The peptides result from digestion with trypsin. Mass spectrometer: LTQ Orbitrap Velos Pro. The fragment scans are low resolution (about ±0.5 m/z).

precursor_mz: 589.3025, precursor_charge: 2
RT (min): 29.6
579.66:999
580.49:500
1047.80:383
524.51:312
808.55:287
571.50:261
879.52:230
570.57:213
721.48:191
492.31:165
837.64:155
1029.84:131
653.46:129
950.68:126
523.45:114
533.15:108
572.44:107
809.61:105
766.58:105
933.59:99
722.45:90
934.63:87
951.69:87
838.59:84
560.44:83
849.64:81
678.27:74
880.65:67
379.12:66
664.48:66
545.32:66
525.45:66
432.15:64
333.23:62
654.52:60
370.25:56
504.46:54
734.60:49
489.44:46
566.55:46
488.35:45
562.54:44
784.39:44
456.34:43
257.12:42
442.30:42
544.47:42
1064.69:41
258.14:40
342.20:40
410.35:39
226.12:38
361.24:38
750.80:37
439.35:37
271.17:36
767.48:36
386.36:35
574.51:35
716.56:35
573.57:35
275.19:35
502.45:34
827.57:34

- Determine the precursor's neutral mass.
  1176.590 Da, the result of (m/z minus 1.00728) times 2.

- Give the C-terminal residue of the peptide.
  Arginine (R).

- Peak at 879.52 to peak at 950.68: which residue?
  The gap amounts to 71.16; the matching residue is alanine (A) at residue mass 71.04.

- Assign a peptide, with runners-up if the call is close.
  IGGAASGMTVASR
Assignment confidence: 99%

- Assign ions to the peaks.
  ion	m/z
y3	333.23
y6	664.48
y7	721.48
y7(2+)	361.24
y8	808.55
y9	879.52
y10	950.68
y11(2+)	504.46
y12	1064.69
b5	370.25
y10-NH3	933.59
b6-H2O	439.35
b10-H2O	827.57
a4	271.17
a5	342.20
y12(2+) or y5	533.15
y7 13C	722.45
y8 13C	809.61
y9 13C	880.65
y10 13C	951.69